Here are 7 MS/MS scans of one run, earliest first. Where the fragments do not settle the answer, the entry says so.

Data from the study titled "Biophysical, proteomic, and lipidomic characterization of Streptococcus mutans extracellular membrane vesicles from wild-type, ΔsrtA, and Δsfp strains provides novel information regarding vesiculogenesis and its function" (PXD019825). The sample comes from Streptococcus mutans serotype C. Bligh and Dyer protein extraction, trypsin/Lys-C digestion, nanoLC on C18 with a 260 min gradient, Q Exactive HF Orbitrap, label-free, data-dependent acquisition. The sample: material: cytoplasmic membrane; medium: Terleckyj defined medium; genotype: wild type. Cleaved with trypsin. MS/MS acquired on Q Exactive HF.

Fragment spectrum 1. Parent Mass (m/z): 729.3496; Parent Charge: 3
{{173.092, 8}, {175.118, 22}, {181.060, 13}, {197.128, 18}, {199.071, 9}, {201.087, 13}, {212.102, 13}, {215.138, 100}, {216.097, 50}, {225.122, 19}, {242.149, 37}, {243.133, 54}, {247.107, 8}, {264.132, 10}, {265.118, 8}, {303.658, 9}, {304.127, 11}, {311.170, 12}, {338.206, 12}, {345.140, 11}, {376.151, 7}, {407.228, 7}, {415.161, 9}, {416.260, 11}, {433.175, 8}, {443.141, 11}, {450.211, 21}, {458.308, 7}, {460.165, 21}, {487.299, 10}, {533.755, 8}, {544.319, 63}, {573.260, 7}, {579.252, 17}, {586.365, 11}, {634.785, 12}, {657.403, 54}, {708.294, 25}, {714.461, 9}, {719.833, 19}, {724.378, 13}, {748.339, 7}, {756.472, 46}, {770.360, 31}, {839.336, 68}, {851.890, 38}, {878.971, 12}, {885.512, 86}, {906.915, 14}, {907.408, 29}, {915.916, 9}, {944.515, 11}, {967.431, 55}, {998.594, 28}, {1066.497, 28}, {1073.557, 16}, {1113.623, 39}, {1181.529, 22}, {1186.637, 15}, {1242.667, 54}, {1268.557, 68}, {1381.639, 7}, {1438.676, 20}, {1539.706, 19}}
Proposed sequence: EIIQYTGISDVKMEEGSMR, probability 90%
Modified residues: none
Chemical formula: C92H152N24O33S2
Error: -5.7 ppm
Explained intensity: 51%
Backbone bonds with an ion: 15 of 18
Annotated peaks:
* 175.118 = y1
* 215.138 = a2
* 225.122 = b2-H2O
* 242.149 = int(IQ)
* 243.133 = b2
* 247.107 = int(YT-H2O)
* 265.118 = int(YT)
* 338.206 = b3-H2O
* 450.211 = y4
* 533.755 = y9 2+
* 579.252 = y5
* 634.785 = y11 2+
* 708.294 = y6
* 719.833 = y13 2+
* 770.360 = y14 2+
* 839.336 = y7
* 851.890 = y15 2+
* 906.915 = y16-H2O 2+
* 907.408 = y16-NH3 2+
* 915.916 = y16 2+
* 967.431 = y8
* 1066.497 = y9
* 1181.529 = y10
* 1268.557 = y11
* 1381.639 = y12
* 1438.676 = y13
* 1539.706 = y14

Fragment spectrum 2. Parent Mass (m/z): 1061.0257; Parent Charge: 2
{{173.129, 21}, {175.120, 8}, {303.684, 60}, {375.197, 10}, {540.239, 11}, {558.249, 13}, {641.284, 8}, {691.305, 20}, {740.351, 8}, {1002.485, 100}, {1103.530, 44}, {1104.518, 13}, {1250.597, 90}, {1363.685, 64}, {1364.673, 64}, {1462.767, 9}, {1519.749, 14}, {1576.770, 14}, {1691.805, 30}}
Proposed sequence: TVTGANGGVIFTPTISDDEAR, probability 90%
Modified residues: none
Chemical formula: C90H145N25O34
Error: -0.8 ppm
Explained intensity: 27%
Backbone bonds with an ion: 5 of 20
Annotated peaks:
* 173.129 = a2
* 175.120 = y1
* 375.197 = y3
* 641.284 = b8-NH3
* 740.351 = b9-NH3
* 1104.518 = y10
* 1364.673 = y12
* 1691.805 = y16

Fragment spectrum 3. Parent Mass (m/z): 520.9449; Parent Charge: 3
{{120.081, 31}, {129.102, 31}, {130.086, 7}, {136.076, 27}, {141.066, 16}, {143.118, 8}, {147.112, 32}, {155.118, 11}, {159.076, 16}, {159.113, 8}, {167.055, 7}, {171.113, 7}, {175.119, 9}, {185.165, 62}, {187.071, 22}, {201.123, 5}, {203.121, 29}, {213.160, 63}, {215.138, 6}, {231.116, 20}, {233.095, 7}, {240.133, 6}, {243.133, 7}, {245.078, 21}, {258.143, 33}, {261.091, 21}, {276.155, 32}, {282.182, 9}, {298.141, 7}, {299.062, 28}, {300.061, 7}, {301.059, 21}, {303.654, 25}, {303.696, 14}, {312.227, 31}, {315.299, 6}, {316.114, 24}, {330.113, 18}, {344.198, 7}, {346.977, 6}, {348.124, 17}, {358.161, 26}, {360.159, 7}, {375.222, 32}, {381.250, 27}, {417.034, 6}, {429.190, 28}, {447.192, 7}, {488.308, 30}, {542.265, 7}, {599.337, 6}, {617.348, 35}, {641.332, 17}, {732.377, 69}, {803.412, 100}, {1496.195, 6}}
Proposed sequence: VLVMESVADELVEK, probability 99%
Modified residues: none
Chemical formula: C68H117N15O24S
Error: +0.8 ppm
Explained intensity: 73%
Backbone bonds with an ion: 9 of 13
Annotated peaks:
* 129.102 = y1-H2O
* 130.086 = y1-NH3
* 143.118 = int(VA-CO)
* 147.112 = y1
* 159.076 = int(AD-CO)
* 171.113 = int(VA)
* 185.165 = a2
* 187.071 = int(AD)
* 203.121 = int(VM-CO)
* 213.160 = b2
* 215.138 = int(EL-CO)
* 231.116 = int(VM)
* 233.095 = int(ME-CO)
* 243.133 = int(EL)
* 245.078 = int(DE)
* 258.143 = y2-H2O
* 261.091 = int(ME)
* 276.155 = y2
* 312.227 = b3
* 316.114 = int(ADE)
* 330.113 = int(MES-H2O)
* 344.198 = int(LVM)
* 348.124 = int(MES)
* 358.161 = int(DEL)
* 360.159 = int(VME)
* 375.222 = y3
* 447.192 = int(VMES)
* 488.308 = y4
* 599.337 = y5-H2O
* 617.348 = y5
* 641.332 = b6-H2O
* 732.377 = y6
* 803.412 = y7

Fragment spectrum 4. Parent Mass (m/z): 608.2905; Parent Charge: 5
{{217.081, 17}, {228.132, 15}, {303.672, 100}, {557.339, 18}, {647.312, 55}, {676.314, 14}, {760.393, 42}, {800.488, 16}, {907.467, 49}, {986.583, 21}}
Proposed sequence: FDRIDIFINNAGFGEFKDFDHYSNR, probability 60%
Annotated peaks:
* 228.132 = int(IN)
* 647.312 = b5
* 676.314 = y5
* 760.393 = b6
* 907.467 = b7

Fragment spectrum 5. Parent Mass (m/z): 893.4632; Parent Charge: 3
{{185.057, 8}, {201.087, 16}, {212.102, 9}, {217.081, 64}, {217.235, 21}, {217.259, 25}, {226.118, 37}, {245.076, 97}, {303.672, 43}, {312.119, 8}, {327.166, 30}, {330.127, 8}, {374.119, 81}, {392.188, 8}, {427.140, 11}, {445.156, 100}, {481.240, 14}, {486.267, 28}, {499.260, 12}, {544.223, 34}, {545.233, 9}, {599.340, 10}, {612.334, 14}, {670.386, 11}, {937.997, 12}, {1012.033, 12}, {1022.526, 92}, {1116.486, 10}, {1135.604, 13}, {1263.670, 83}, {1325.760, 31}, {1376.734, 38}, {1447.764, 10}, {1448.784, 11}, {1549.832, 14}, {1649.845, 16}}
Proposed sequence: DEEAVIFPQTTAIGALPYYITHTK, probability 90%
Modified residues: none
Chemical formula: C124H188N28O38
Error: +1.4 ppm
Explained intensity: 75%
Backbone bonds with an ion: 11 of 23
Annotated peaks:
* 201.087 = int(EA)
* 217.081 = a2
* 226.118 = int(PQ)
* 245.076 = b2
* 312.119 = int(EEA-H2O)
* 327.166 = int(PQT)
* 330.127 = int(EEA)
* 374.119 = b3
* 427.140 = b4-H2O
* 445.156 = b4
* 486.267 = y4
* 544.223 = b5
* 599.340 = y5
* 612.334 = int(PQTTAI)
* 937.997 = y17 2+
* 1022.526 = y8
* 1135.604 = y9
* 1263.670 = y11
* 1376.734 = y12

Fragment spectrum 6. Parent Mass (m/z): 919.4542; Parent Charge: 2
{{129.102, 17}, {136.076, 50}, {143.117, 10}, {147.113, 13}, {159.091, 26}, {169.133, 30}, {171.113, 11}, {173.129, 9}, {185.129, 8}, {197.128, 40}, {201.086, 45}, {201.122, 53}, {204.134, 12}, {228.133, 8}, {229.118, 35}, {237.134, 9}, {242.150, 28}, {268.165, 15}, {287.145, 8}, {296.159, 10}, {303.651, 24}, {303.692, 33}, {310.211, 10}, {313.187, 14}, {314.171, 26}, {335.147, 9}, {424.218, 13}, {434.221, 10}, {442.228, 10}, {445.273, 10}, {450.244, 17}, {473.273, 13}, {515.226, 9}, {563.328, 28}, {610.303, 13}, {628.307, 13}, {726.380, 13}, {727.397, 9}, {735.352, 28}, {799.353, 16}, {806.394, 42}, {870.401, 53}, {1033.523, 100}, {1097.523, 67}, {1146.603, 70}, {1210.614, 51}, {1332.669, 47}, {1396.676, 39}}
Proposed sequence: EAIQWINIAFM[Oxidation]AVC[Carbamidomethyl]R, probability 99%
Modified residues: oxidation on M11 and carbamidomethylation on C14
Chemical formula: C82H128N22O22S2
Error: -4.2 ppm
Explained intensity: 51%
Backbone bonds with an ion: 9 of 14
Annotated peaks:
* 159.091 = imm W
* 201.086 = b2
* 296.159 = b3-H2O
* 313.187 = int(AIQ)
* 314.171 = b3
* 335.147 = y2
* 424.218 = b4-H2O
* 434.221 = y3
* 442.228 = b4
* 610.303 = b5-H2O
* 628.307 = b5
* 799.353 = y6
* 806.394 = y7-CH4SO
* 870.401 = y7
* 1033.523 = y9-CH4SO
* 1097.523 = y9
* 1146.603 = y10-CH4SO
* 1210.614 = y10
* 1396.676 = y11

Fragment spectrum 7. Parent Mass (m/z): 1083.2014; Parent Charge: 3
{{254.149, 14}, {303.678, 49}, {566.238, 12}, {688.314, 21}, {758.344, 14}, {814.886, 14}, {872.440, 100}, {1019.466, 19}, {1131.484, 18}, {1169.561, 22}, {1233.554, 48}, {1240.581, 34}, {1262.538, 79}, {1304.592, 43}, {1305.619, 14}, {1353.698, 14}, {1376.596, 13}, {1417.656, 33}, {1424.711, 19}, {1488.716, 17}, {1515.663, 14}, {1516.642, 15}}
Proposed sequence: IPGQPSDYSEGMIASLLALADVM[Oxidation]PTGYHAAR, probability 60%
Annotated peaks:
* 758.344 = y7-NH3
* 872.440 = y8
* 1019.466 = y9
* 1131.484 = b11
* 1169.561 = y11-CH4SO
* 1233.554 = y11
* 1262.538 = b12
* 1304.592 = y12
* 1417.656 = y27-H2O 2+
* 1424.711 = y14-CH4SO
* 1488.716 = y14
* 1515.663 = b15-H2O
* 1516.642 = b15-NH3